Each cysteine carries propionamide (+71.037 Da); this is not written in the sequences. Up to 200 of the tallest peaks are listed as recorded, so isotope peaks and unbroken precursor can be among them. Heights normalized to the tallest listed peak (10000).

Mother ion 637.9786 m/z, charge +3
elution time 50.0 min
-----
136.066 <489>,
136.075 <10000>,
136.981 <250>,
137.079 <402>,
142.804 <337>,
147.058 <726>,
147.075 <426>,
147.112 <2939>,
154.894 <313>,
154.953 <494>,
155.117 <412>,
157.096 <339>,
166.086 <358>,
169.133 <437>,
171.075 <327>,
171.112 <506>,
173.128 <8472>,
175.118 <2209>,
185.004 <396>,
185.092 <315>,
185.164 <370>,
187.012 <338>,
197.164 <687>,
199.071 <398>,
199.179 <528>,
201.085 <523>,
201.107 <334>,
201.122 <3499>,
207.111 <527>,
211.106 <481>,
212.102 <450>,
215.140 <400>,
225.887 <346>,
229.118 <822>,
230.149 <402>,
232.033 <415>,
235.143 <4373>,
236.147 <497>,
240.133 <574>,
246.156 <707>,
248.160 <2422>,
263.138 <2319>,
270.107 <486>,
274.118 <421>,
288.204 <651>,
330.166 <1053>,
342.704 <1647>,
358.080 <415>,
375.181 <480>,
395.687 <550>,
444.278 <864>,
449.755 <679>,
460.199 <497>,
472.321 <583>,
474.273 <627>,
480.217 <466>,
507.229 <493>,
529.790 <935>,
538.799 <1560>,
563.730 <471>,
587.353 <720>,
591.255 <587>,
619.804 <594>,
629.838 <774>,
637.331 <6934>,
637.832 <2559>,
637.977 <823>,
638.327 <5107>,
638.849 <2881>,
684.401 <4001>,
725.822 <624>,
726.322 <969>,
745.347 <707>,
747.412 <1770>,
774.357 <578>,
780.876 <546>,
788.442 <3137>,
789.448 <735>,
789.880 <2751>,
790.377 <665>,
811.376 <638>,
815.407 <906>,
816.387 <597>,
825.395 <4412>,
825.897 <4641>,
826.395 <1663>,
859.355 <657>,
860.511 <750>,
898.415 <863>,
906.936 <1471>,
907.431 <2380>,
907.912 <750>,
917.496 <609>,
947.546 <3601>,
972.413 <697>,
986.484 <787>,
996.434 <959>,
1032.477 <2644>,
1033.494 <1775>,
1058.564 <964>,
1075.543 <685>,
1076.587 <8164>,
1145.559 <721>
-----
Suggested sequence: VYACEVTHQGLSSPVTK and a sodium ion in place of a proton (+21.982 Da), position not fixed by the fragments
Estimated confidence: fairly confident, 90%
Other candidates: none in contention
Fragment annotation:
136.075  immonium Y
825.897  y_15(2+) isotope
825.395  y_15(2+)
235.143  a_2
788.442  y_8
147.112  y_1
789.880  y_14(2+)
248.160  y_2
907.431  y_16(2+) isotope
263.138  b_2
826.395  y_15(2+) 2nd isotope
906.936  y_16(2+)
726.322  b_13-17(2+)
996.434  b_8
444.278  y_4
898.415  y_16-17(2+)
637.977  prec(3+)
789.448  y_8 isotope
449.755  y_9-18(2+)
790.377  y_14(2+) isotope
859.355  b_7
725.822  b_13-18(2+)
816.387  y_15-18(2+)
591.255  b_10(2+)
774.357  b_14-18(2+)
780.876  y_14-18(2+)
236.147  a_2 isotope
137.079  immonium Y isotope
230.149  y_2-18

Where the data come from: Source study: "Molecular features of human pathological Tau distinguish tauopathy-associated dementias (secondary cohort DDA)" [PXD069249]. The sample under study is from Homo sapiens. Sample conditions: material: brain tissue, Brodmann area 39; extract: sarkosyl-insoluble fraction; clinical group: corticobasal degeneration. Proteolysis was carried out with trypsin. Instrument: Q Exactive HF; fragmentation: HCD.